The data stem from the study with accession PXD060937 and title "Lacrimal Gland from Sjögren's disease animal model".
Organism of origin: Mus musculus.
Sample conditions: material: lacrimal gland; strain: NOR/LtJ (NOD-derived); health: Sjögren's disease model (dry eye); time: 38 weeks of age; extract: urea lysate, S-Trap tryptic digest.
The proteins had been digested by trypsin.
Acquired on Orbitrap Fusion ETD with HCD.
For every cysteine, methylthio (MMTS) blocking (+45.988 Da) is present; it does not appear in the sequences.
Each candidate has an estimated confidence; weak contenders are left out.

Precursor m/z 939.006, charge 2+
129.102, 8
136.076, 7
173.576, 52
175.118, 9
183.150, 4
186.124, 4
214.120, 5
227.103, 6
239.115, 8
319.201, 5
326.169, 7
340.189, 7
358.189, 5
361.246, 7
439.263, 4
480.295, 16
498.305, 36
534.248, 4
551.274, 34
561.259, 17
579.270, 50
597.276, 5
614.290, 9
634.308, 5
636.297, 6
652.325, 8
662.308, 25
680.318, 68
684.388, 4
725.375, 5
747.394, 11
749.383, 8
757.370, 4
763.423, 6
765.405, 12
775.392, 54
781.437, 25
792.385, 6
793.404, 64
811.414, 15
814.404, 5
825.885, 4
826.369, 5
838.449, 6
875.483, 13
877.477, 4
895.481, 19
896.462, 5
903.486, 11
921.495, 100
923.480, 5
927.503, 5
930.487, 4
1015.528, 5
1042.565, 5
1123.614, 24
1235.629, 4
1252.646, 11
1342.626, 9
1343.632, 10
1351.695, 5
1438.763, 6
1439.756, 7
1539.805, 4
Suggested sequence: LPEVSVEPVLTVHSENK (90%)
Elemental formula: C83H137N21O28 | Theoretical neutral mass: 1875.9942 Da | Share of listed intensity explained: 11% | Bonds covered: 8 of 16 | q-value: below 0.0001 | Protein: Pinin (Pnn, O35691) | Position in protein: 545-561 | Stretches of unproven order: L1-E3, P8-V9, T11-V12, H13-K17
Peaks accounted for:
129.102, 8 "y1-H2O"
136.076, 7 "none"
173.576, 52 "none"
175.118, 9 "none"
183.150, 4 "a2"
186.124, 4 "none"
214.120, 5 "none"
227.103, 6 "none"
239.115, 8 "none"
319.201, 5 "none"
326.169, 7 "none"
340.189, 7 "b3"
358.189, 5 "none"
361.246, 7 "none"
439.263, 4 "b4"
480.295, 16 "none"
498.305, 36 "none"
534.248, 4 "none"
551.274, 34 "none"
561.259, 17 "none"
579.270, 50 "none"
597.276, 5 "none"
614.290, 9 "y5"
634.308, 5 "none"
636.297, 6 "none"
652.325, 8 "none"
662.308, 25 "none"
680.318, 68 "none"
684.388, 4 "none"
725.375, 5 "none"
747.394, 11 "none"
749.383, 8 "none"
757.370, 4 "none"
763.423, 6 "none"
765.405, 12 "none"
775.392, 54 "none"
781.437, 25 "none"
792.385, 6 "none"
793.404, 64 "none"
811.414, 15 "none"
814.404, 5 "y7"
825.885, 4 "none"
826.369, 5 "none"
838.449, 6 "none"
875.483, 13 "none"
877.477, 4 "none"
895.481, 19 "none"
896.462, 5 "none"
903.486, 11 "none"
921.495, 100 "none"
923.480, 5 "none"
927.503, 5 "y8"
930.487, 4 "precursor-NH3++"
1015.528, 5 "none"
1042.565, 5 "none"
1123.614, 24 "y10"
1235.629, 4 "y11-NH3"
1252.646, 11 "y11"
1342.626, 9 "none"
1343.632, 10 "none"
1351.695, 5 "y12"
1438.763, 6 "y13"
1439.756, 7 "y13 iso1"
1539.805, 4 "none"